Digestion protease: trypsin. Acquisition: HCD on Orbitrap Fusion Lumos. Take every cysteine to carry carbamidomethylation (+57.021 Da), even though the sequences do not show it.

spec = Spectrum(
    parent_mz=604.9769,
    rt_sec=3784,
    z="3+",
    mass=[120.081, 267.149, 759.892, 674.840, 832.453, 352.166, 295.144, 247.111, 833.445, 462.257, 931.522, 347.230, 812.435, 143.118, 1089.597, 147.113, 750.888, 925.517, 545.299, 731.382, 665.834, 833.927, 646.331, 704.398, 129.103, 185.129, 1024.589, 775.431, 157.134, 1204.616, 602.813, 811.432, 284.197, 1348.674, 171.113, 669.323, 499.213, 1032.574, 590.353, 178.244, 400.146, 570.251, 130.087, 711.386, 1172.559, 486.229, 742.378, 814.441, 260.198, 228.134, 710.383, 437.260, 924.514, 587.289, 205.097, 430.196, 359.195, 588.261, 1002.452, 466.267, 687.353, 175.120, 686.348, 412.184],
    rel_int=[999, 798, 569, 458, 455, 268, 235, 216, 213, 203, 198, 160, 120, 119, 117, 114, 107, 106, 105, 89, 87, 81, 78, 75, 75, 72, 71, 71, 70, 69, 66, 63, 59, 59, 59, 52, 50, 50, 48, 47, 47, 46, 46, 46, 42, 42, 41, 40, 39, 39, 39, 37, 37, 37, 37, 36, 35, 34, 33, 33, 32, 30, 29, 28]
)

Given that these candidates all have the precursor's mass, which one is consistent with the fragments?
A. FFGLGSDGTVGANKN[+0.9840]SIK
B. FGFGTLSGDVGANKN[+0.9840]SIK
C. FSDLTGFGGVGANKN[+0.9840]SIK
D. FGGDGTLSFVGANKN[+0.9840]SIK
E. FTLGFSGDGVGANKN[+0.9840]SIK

A
Matched b and y ions by option: 22 for A, 13 for B, 10 for C, 11 for D and 10 for E.

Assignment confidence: 0.99
Annotated peaks:
147.113  y1
260.198  y2
347.230  y3
462.257  y4
590.353  y5
704.398  y6
775.431  y7
832.453  y8
931.522  y9
466.267  y9^2+
1032.574  y10
1089.597  y11
545.299  y11^2+
1204.616  y12
602.813  y12^2+
646.331  y13^2+
1348.674  y14
674.840  y14^2+
731.382  y15^2+
759.892  y16^2+
295.144  b2
352.166  b3
129.103  y1-H2O
130.087  y1-NH3
814.441  y8-H2O
665.834  y14-H2O^2+
750.888  y16-H2O^2+
267.149  a2
143.118  internal-GL-CO
171.113  internal-GL
205.097  internal-FG
228.134  internal-GLG
120.081  imm. F